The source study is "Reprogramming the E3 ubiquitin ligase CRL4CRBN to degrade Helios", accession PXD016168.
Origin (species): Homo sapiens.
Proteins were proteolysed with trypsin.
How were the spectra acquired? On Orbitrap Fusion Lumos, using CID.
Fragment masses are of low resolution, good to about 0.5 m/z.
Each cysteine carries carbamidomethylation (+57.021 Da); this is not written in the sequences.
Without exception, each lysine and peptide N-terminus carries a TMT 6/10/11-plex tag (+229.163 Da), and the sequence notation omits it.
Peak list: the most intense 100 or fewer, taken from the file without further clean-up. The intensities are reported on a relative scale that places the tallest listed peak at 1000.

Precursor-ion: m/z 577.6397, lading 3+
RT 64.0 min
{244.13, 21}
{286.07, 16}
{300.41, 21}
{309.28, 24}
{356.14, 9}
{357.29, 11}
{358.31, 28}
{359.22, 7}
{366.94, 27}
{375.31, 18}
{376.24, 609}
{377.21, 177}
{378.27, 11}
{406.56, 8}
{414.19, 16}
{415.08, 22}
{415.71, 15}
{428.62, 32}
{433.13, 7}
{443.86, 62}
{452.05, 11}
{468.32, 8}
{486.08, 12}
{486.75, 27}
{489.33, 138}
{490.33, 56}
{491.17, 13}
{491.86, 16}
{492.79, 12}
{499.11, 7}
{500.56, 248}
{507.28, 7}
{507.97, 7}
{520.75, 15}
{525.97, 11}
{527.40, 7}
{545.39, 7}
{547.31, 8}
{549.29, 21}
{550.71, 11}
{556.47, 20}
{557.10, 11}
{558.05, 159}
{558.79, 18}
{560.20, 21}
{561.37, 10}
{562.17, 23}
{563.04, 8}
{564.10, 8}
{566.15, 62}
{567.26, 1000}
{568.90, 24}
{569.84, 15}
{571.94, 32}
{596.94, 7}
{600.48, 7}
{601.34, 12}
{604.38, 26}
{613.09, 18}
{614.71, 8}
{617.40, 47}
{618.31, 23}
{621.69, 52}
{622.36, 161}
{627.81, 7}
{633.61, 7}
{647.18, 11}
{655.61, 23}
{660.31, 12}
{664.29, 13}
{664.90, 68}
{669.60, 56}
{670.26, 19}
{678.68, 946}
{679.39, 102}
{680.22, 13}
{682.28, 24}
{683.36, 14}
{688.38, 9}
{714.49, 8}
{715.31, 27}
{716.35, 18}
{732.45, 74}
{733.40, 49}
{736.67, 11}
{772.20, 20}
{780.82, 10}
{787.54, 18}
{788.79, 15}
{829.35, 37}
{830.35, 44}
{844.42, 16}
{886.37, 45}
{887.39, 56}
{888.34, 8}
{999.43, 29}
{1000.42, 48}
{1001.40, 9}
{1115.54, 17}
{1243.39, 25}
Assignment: SDSYM(ox)GLDQIK
ID confidence: 99%
PTMs: oxidation on M5
Theoretical neutral mass: 1729.8962 Da
Share of listed intensity explained: 49%
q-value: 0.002
Taxon: Homo sapiens
Neutral mass: 1729.897 Da
Stretches of unproven order: S1-Y4
Fragment annotation:
ion	m/z
y3++	309.28
y1+	376.24
y1+ iso1	377.21
y2+	489.33
y2+ iso1	490.33
b7++	500.56
b8++	558.05
y3+	617.40
y3+ iso1	618.31
b9++	621.69
b10++	678.68
b4+	682.28
b4+ iso1	683.36
y4+	732.45
b5+	829.35
b6+	886.37
b7+	999.43